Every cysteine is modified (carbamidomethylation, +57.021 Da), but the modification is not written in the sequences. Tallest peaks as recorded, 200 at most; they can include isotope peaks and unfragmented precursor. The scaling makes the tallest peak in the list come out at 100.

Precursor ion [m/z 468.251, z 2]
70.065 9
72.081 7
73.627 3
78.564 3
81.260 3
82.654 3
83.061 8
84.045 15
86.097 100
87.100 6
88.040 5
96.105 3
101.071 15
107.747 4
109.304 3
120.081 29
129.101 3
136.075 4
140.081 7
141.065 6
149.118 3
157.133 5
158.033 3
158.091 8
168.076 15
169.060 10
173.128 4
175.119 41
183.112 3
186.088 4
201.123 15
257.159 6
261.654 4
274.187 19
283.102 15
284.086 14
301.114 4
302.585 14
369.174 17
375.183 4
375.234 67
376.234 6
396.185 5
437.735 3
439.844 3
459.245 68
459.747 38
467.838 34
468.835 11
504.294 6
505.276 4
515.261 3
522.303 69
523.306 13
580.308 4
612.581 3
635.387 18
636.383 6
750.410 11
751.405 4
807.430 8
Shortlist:
1. QGDLFTVR - high
Mods: none | Share of listed intensity explained: 78% | Backbone bonds with an ion: 7 of 7 | From protein: Cell division control protein 48 (ASPBRDRAFT_59151, A0A1L9U660) | Species: Aspergillus brasiliensis | Measured neutral mass: 934.487 Da | Residues the ladder does not order: none
Fragment matches:
- immonium V, 72.081
- immonium Q-NH3, 84.045
- immonium L/I, 86.097
- immonium L/I M+1, 87.100
- immonium D, 88.040
- a1, 101.071
- immonium F, 120.081
- a2, 158.091
- b2-H2O, 168.076
- b2-NH3, 169.060
- int(TV-CO), 173.128
- y1, 175.119
- int(TV-H2O), 183.112
- b2, 186.088
- int(TV), 201.123
- y2-NH3, 257.159
- y4^2, 261.654
- y2, 274.187
- b3-H2O, 283.102
- b3-NH3, 284.086
- b3, 301.114
- y3, 375.234
- y3 M+1, 376.234
- b4-H2O, 396.185
- precursor-H2O^2, 459.245
- precursor-H2O^2 M+1, 459.747
- y4-H2O, 504.294
- y4-NH3, 505.276
- y4, 522.303
- y4 M+1, 523.306
- y5, 635.387
- y6, 750.410
- y7, 807.430

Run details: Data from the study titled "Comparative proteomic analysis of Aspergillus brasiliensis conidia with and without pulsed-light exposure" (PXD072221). Origin (species): Aspergillus brasiliensis CBS 101740. Conditions of this sample: strain: CBS 101740; material: conidia; treatment: untreated control; dose: 0 J/cm2. Proteolysis was carried out with trypsin. The instrument was Q Exactive HF.